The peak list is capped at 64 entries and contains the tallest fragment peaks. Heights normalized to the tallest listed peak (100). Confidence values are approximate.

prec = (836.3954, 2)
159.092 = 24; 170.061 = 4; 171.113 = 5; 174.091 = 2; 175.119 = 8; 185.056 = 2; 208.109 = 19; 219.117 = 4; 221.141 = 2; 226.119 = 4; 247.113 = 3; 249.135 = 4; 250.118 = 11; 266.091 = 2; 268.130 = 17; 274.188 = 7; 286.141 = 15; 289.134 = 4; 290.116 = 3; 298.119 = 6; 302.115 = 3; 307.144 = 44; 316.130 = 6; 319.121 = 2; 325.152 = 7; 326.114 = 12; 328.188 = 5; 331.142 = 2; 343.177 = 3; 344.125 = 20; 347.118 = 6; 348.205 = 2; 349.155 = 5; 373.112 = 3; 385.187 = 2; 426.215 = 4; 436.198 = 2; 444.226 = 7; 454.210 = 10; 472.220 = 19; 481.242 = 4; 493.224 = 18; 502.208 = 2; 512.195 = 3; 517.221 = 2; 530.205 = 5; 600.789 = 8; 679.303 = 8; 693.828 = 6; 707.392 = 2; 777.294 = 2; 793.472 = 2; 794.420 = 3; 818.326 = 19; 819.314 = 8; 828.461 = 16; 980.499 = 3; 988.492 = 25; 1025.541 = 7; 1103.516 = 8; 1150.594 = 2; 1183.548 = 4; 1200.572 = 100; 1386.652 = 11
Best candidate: (+42.01)-DKWPDC(+57.02)PTLNEVR
Confidence in the match: leaning, 65%
Also possible: DK(+42.01)WPDC(+57.02)PTLNEVR (doubtful, 15%); none of these (doubtful, 20%)
Fragment matches for the first candidate:
ion	m/z
y10	1200.572
y8	988.492
immonium W	159.092
b3	472.220
b2-H2O	268.130
y7	828.461
b2	286.141
y11	1386.652
b3-H2O	454.210
y9	1103.516
y1	175.119
y10^2	600.789
a3	444.226
y2	274.188
y11^2	693.828
y10-NH3	1183.548

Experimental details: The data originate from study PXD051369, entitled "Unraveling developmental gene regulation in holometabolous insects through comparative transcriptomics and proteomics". Origin (species): Bombyx mori. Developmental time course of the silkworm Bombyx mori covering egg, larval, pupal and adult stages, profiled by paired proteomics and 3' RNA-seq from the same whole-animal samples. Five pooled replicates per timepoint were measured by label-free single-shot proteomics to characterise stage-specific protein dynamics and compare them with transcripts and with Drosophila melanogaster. Recorded for this sample: material: whole animal; time: pupa, day 3 post-pupation; stage: pupa. The protease here was trypsin. For these measurements the instrument was Orbitrap Exploris 480 and fragmentation was done by HCD.